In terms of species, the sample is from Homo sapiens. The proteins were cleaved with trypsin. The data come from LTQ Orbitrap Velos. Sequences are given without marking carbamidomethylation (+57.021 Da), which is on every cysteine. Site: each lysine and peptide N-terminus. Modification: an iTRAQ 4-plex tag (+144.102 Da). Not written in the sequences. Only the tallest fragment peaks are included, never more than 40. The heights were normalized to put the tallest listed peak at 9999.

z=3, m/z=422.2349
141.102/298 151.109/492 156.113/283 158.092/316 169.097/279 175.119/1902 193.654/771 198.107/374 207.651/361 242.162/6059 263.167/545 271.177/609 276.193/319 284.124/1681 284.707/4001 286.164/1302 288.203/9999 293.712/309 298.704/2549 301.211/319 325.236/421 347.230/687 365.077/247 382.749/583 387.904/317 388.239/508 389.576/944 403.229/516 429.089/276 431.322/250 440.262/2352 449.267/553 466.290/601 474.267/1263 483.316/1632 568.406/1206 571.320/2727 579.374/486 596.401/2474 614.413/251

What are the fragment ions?
ion	m/z
y1+ +R	175.119
y2+ +I	288.203
y3+ +D	403.229
y4+ +A	474.267
y5+ +P	571.320
y5++	286.164
b1+ +R	301.211
b1++	151.109
b2++ +L	207.651
y1-NH3+	158.092
y2-NH3+	271.177
b3-H3PO4+	483.316
b3-H3PO4++	242.162
b4-H3PO4+	596.401
b4-H3PO4++	298.704
b5-H3PO4++	347.230
b6-H3PO4++	382.749
b7-H3PO4++	440.262
prec-H3PO4+++	389.576
internal-PA-CO	141.102
internal-PA	169.097
internal-PAD	284.124

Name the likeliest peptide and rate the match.
RLS[+79.9663]LPADIR
Assignment confidence: 99%

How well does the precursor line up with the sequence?
Calculated m/z 422.2347 implies an error of +0.5 ppm.

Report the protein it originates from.
Cyclin-dependent kinase 16 (CDK16, Q00536), residues 117 to 125; the same sequence is also encoded elsewhere (other genes: 1).